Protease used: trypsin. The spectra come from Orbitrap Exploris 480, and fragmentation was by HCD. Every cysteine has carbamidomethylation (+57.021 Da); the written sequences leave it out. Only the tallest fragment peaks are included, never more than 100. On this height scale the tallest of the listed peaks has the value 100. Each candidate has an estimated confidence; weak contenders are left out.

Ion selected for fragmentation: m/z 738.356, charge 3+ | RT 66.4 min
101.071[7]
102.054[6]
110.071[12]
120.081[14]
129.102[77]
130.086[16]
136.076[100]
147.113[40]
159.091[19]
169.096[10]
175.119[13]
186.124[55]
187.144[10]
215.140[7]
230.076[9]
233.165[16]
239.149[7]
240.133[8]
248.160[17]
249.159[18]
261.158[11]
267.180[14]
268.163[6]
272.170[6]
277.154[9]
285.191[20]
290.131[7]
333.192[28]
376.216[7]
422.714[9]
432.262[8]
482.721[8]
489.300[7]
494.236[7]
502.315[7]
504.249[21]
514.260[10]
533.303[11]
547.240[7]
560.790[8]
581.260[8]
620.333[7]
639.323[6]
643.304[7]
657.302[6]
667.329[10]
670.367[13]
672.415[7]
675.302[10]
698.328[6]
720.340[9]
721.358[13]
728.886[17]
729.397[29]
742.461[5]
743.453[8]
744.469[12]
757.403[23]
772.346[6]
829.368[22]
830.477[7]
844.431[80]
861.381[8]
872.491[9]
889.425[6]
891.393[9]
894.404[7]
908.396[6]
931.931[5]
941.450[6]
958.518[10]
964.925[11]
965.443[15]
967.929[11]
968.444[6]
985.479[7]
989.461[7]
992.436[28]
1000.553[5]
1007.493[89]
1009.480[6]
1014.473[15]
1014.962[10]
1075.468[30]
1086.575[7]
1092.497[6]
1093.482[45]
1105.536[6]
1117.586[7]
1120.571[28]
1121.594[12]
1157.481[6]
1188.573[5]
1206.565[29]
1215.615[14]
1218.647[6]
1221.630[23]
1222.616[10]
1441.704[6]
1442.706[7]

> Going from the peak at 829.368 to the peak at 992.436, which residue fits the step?
Observed 163.068, residue mass 163.063, matched to tyrosine (Y).

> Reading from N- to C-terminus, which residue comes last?
K = lysine.

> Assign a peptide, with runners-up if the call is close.
GKVNDEEGYTLYSSHTVWK
Match confidence: very strong, 99%

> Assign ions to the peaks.
102.054 immonium E, 110.071 immonium H, 129.102 y1-H2O, 130.086 y1-NH3, 136.076 immonium Y, 147.113 y1, 159.091 immonium W, 169.096 b2-NH3, 186.124 b2, 187.144 int TL-CO, 215.140 int TL, 230.076 int ND, 249.159 int LY-CO, 267.180 b3-H2O, 268.163 b3-NH3, 277.154 int LY, 285.191 b3, 333.192 y2, 422.714 y7²⁺, 432.262 y3, 504.249 y8²⁺, 514.260 b5, 533.303 y4, 547.240 b10²⁺, 560.790 y9²⁺, 643.304 b6, 670.367 y5, 721.358 y12²⁺, 757.403 y6, 772.346 b7, 829.368 b8, 844.431 y7, 891.393 b16²⁺, 931.931 b17-H2O²⁺, 964.925 y16²⁺, 992.436 b9, 1007.493 y8, 1014.473 y17²⁺, 1075.468 b10-H2O, 1093.482 b10, 1120.571 y9, 1188.573 b11-H2O, 1206.565 b11, 1221.630 y10, 1441.704 y12, 1442.706 y12 M+1